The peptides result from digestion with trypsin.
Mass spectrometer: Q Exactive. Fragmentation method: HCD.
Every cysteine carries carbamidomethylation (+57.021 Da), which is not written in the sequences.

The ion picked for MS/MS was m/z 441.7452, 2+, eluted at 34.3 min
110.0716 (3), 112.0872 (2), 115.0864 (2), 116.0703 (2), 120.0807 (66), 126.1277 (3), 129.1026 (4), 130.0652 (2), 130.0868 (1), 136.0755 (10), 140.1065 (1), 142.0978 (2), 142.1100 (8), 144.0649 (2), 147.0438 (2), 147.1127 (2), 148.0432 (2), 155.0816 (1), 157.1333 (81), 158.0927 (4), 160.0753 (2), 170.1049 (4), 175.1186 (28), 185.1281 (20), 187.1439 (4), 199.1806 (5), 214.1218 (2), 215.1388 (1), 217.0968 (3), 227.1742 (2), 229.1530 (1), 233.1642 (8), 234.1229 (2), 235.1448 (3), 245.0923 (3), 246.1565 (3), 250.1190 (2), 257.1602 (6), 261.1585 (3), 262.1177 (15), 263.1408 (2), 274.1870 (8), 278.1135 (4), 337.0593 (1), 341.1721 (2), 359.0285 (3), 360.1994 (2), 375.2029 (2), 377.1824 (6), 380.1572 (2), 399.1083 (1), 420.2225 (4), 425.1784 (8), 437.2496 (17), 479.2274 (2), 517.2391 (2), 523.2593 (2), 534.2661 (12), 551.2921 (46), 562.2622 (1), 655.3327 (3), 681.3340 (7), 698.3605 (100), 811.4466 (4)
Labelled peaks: 112.0872 [imm R-NH3] | 120.0807 [imm F] | 136.0755 [imm Y] | 157.1333 [a2] | 158.0927 [y1-NH3] | 175.1186 [y1] | 185.1281 [b2] | 233.1642 [int LF-CO] | 234.1229 [int FN-CO] | 235.1448 [int YV-CO] | 250.1190 [int NY-CO] | 257.1602 [y2-NH3] | 261.1585 [int LF] | 262.1177 [int FN] | 263.1408 [int YV] | 274.1870 [y2] | 278.1135 [int NY] | 341.1721 [y5-NH3++] | 375.2029 [int LFN] | 377.1824 [int NYV] | 420.2225 [y3-NH3] | 425.1784 [int FNY] | 437.2496 [y3] | 534.2661 [y4-NH3] | 551.2921 [y4] | 681.3340 [y5-NH3] | 698.3605 [y5] | 811.4466 [y6]
Peptide call: ALFNYVR
Est. probability: 99%
Next best: -
Monoisotopic mass: 881.4759 Da
Error: -0.1 ppm
Matched intensity: 84%
Bond coverage: 6 of 6
Order not shown by the fragments: none